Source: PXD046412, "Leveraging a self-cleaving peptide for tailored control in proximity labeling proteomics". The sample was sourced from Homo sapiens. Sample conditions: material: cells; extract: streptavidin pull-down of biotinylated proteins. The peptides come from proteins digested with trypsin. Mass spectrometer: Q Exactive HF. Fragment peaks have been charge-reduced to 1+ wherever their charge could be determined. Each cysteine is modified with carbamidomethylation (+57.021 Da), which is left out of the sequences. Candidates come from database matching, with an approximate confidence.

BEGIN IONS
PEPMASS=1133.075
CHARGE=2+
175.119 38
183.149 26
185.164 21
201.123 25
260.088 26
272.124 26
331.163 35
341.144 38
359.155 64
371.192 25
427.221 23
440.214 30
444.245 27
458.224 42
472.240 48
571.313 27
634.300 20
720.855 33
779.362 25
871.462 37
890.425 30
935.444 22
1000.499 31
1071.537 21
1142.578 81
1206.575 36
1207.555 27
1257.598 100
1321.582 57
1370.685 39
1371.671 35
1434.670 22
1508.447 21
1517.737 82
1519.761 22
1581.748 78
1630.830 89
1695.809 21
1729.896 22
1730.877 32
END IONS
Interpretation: ISDGVVLFIDAAEGVM(+15.99)LNTER (prob. 0.99)
PTMs: oxidation on M16 | Theoretical neutral mass: 2264.1358 Da | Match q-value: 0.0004 | Source protein: 116 kDa U5 small nuclear ribonucleoprotein component (EFTUD2, Q15029) | Protein positions: 221-241 | Precursor neutral mass: 2264.135 Da | Stretches of unproven order: I1-S2, D3-V5, A11-E13, G14-V15, M16-E20
Fragment assignments: y1 (175.119); y6 (779.362); y8 (935.444); y11 (1206.575); y12 (1321.582); y13 (1434.670); y14 (1581.748); b2 (201.123); b5 (472.240); b6 (571.313); y8-CH4SO (871.462); y9-CH4SO (1000.499); y10-CH4SO (1071.537); y11-CH4SO (1142.578); y12-CH4SO (1257.598); y13-CH4SO (1370.685); y15-CH4SO (1630.830); y16-CH4SO (1729.896); a5 (444.245); internal SDG (260.088); internal DGV (272.124); internal SDGV (359.155); internal DGVV (371.192); internal LNTE (458.224)